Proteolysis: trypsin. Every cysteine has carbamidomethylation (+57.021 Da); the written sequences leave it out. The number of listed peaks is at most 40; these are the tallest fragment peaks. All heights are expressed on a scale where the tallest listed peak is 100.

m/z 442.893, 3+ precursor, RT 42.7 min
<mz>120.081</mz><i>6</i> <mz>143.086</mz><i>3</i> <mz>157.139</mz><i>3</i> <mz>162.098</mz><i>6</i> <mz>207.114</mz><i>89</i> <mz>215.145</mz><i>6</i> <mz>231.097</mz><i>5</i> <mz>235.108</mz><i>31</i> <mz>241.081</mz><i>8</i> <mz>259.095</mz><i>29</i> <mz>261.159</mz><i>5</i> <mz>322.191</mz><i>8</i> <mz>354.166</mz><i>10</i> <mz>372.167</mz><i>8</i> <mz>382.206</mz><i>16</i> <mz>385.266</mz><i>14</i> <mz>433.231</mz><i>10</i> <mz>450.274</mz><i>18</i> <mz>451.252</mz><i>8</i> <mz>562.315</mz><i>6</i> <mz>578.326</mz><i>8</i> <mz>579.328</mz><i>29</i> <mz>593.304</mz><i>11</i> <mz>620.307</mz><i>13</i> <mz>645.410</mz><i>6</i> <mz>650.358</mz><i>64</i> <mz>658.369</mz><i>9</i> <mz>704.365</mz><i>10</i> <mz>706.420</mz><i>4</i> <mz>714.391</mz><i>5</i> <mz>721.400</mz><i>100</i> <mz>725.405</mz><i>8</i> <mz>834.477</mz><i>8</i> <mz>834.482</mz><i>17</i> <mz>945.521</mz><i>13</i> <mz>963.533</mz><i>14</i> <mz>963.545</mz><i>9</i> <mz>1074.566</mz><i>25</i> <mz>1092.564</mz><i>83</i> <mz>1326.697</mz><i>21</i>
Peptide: SFEEIAAEFRK (prob. 0.99)
Backbone bonds with an ion: 8 of 10
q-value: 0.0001
Order taken from the database: F9-K11
Peaks accounted for:
120.081 → F immonium
207.114 → a_2
231.097 → int EE-CO
235.108 → b_2
241.081 → int EE-H2O
259.095 → int EE
450.274 → y_3
579.328 → y_4
620.307 → y_10^2
650.358 → y_5
704.365 → y_6-NH3
721.400 → y_6
834.482 → y_7
945.521 → y_8-H2O
963.533 → y_8
1074.566 → y_9-H2O
1092.564 → y_9